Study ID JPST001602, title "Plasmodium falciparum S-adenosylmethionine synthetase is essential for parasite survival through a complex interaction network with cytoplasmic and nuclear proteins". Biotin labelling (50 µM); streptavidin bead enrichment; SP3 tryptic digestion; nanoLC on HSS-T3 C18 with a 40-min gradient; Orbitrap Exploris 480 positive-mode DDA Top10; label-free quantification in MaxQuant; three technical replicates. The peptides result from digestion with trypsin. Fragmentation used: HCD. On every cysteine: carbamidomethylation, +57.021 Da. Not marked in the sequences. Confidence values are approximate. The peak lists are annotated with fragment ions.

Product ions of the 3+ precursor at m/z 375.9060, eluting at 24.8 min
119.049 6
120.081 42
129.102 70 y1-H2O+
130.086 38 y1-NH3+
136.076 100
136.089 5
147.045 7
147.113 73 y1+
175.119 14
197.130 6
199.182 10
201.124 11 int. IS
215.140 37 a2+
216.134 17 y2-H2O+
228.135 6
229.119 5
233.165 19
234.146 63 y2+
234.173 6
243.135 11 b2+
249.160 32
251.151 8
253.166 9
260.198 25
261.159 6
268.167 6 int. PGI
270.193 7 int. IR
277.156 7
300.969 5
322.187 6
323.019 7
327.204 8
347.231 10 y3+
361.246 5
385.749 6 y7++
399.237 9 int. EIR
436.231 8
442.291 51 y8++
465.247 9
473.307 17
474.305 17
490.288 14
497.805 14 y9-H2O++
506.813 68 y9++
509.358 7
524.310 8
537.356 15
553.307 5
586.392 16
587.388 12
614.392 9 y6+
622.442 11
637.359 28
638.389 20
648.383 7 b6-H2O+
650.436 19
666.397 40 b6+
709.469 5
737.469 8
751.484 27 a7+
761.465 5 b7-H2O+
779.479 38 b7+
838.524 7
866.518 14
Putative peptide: IEIRPGIISK
Conf.: high, 99%
Modifications: none
Elemental formula: C51H92N14O14
Calculated mass: 1124.6917 Da
Error: +3.9 ppm
Intensity explained: 51%
Cleavages seen: 8 of 9
Neutral mass: 1124.696 Da
Order taken from the database: P5-G6